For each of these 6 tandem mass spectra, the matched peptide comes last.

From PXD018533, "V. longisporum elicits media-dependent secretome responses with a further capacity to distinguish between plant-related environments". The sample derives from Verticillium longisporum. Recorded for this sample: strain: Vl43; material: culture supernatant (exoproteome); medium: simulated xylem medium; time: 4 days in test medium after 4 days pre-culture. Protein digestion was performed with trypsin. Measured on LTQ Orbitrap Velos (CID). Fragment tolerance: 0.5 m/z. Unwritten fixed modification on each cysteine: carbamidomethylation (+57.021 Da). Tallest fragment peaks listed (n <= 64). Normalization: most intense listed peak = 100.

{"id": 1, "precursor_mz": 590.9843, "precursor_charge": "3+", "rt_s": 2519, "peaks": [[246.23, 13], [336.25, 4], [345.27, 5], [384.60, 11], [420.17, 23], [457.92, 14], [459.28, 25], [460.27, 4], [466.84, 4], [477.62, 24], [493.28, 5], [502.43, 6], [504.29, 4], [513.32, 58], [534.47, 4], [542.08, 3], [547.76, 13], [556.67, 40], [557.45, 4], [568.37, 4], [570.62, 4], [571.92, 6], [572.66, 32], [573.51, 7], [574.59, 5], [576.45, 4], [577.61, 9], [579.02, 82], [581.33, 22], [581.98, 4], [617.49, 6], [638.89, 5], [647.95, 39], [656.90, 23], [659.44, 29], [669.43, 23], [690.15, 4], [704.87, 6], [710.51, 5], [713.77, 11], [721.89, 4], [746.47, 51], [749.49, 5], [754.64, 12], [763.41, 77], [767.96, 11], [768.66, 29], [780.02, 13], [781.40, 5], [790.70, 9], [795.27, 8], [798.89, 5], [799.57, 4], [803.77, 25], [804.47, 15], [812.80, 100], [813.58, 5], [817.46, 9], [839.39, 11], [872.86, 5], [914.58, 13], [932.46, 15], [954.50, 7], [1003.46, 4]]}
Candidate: HVVFGEVADASSLNVVK - 99%
Modifications: none | Bond coverage: 13 of 16
Interpreted peaks:
- y2, 246.23
- y3, 345.27
- y4, 459.28
- y5, 572.66
- y6, 659.44
- y7, 746.47
- y9, 932.46
- y9++, 466.84
- y10, 1003.46
- y10++, 502.43
- y15++, 767.96
- b3, 336.25
- b6, 669.43
- b7++, 384.60
- b8, 839.39
- b8++, 420.17
- b9, 954.50
- b9++, 477.62
- b10++, 513.32
- b11++, 556.67
- b13++, 656.90
- b14++, 713.77
- b15++, 763.41
- b16++, 812.80
- y9-H2O, 914.58
- y9-H2O++, 457.92
- b11-H2O++, 547.76
- b13-H2O++, 647.95
- b15-H2O++, 754.64
- y8 or y16++, 817.46
- y4 isotope, 460.27
- y5 isotope, 573.51

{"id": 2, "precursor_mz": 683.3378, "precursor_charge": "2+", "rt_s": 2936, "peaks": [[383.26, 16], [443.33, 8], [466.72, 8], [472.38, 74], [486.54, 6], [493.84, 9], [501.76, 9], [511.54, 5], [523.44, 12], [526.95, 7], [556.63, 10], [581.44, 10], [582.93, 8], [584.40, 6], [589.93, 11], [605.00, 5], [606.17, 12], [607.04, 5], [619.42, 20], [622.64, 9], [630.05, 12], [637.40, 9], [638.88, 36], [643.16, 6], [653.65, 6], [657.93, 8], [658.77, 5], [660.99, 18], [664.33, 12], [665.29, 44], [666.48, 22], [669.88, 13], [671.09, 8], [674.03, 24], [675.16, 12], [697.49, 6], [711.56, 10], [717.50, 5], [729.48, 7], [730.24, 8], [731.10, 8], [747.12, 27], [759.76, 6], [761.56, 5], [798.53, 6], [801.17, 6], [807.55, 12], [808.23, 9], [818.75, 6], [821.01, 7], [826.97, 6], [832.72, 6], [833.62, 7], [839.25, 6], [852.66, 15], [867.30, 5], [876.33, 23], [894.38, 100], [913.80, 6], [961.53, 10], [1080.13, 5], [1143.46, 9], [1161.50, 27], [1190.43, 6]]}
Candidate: APVTGTGYFPGLDA - 90%
Modifications: none | Bond coverage: 5 of 13
Interpreted peaks:
- y5, 472.38
- y6, 619.42
- y8, 839.25
- b7, 584.40
- b9, 894.38
- b12, 1161.50
- b8-H2O, 729.48
- b9-H2O, 876.33
- b12-H2O, 1143.46

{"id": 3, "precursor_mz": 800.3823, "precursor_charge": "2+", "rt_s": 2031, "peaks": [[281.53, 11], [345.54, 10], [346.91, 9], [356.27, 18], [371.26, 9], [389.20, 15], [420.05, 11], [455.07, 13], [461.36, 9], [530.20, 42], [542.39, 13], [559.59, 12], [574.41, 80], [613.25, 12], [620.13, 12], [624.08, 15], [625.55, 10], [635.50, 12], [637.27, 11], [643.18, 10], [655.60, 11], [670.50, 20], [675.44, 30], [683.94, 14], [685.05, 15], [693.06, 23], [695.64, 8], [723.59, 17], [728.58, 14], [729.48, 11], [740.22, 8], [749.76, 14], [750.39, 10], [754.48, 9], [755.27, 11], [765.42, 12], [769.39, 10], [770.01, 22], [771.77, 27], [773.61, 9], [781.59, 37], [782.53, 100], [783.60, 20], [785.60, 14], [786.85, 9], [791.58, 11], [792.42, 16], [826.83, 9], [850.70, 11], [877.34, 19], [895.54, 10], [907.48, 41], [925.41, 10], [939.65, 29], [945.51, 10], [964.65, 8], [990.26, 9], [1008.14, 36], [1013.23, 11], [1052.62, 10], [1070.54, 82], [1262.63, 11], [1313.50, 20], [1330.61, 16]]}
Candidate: IESSIMTYTPGGSEK - 90%
Modifications: none | Bond coverage: 4 of 14
Interpreted peaks:
- y6, 574.41
- y7, 675.44
- y9, 939.65
- y10, 1070.54
- b5, 530.20
- b8, 925.41
- b8-H2O, 907.48
- p-H2O++, 791.58

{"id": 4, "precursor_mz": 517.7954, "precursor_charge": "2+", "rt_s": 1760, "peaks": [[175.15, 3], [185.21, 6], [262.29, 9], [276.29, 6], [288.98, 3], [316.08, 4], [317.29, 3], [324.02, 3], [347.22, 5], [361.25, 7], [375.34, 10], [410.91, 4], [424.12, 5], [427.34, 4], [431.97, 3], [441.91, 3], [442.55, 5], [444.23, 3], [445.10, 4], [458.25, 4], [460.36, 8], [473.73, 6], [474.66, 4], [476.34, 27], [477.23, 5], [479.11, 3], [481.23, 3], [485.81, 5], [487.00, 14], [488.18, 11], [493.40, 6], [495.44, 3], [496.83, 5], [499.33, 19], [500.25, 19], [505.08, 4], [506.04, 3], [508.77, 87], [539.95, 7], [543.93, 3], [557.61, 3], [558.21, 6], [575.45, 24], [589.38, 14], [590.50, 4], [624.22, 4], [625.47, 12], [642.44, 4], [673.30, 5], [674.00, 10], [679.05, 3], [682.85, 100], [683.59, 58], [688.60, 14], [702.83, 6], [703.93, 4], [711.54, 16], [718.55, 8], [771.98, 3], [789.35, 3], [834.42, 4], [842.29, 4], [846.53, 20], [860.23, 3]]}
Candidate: TSGTLSLVTR - 99%
Modifications: none | Bond coverage: 6 of 9
Interpreted peaks:
- y1, 175.15
- y2, 276.29
- y3, 375.34
- y5, 575.45
- y6, 688.60
- y8, 846.53
- b4, 347.22
- b5, 460.36
- b7-H2O, 642.44
- p-H2O++, 508.77

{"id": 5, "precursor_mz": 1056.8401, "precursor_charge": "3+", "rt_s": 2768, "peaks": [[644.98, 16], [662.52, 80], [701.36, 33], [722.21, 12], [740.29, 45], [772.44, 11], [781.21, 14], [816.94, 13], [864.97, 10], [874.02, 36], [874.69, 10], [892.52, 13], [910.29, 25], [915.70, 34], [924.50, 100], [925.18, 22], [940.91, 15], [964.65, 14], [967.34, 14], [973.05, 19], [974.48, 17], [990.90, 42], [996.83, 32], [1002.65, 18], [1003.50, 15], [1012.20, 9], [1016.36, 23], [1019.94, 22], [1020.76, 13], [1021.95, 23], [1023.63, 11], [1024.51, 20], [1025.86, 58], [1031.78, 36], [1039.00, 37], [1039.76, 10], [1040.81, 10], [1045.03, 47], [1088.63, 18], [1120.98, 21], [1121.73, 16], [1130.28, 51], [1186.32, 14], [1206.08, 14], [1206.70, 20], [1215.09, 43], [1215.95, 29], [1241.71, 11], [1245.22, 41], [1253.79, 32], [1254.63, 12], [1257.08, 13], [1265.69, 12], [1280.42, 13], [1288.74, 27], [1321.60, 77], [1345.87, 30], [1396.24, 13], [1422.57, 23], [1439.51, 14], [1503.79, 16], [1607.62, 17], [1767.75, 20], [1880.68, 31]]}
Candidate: RFSVTAPSGANTVLCANTPSNLGLTCTSGASG - 99%
Modifications: only the fixed ones | Bond coverage: 19 of 31
Interpreted peaks:
- y8, 740.29
- y10, 910.29
- y11, 1023.63
- y14, 1321.60
- y15, 1422.57
- y17, 1607.62
- y18, 1767.75
- y19, 1880.68
- b6, 662.52
- b10, 974.48
- b11, 1088.63
- b13, 1288.74
- b13++, 644.98
- b14++, 701.36
- b16++, 816.94
- b17++, 874.02
- b18++, 924.50
- b19++, 973.05
- b20++, 1016.36
- b22++, 1130.28
- b24++, 1215.09
- b25++, 1265.69
- b26++, 1345.87
- b27++, 1396.24
- b28++, 1439.51
- b30++, 1503.79
- y8-H2O, 722.21
- b17-H2O++, 864.97
- b18-H2O++, 915.70
- b24-H2O++, 1206.08

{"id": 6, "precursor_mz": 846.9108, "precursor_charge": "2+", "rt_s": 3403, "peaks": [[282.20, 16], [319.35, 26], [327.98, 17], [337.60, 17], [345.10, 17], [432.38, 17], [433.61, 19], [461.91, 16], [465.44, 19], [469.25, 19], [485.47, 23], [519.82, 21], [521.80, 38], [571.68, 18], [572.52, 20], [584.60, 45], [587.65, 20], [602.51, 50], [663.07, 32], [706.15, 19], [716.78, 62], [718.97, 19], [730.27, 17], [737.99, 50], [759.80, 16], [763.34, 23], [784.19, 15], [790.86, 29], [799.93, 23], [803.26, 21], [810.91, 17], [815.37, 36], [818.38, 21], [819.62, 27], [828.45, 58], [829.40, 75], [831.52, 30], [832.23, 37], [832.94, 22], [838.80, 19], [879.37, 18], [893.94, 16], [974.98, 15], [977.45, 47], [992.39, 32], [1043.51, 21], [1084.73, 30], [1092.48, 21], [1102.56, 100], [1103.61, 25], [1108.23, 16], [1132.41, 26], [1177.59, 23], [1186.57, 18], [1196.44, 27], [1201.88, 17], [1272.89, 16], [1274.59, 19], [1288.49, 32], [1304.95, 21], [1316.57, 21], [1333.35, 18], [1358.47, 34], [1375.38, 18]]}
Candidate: FAWWGAEENGLLGSR - 99%
Modifications: none | Bond coverage: 7 of 14
Interpreted peaks:
- y3, 319.35
- y4, 432.38
- y6, 602.51
- y7, 716.78
- y11, 1102.56
- y12, 1288.49
- y13++, 737.99
- b8, 977.45
- y11 isotope, 1103.61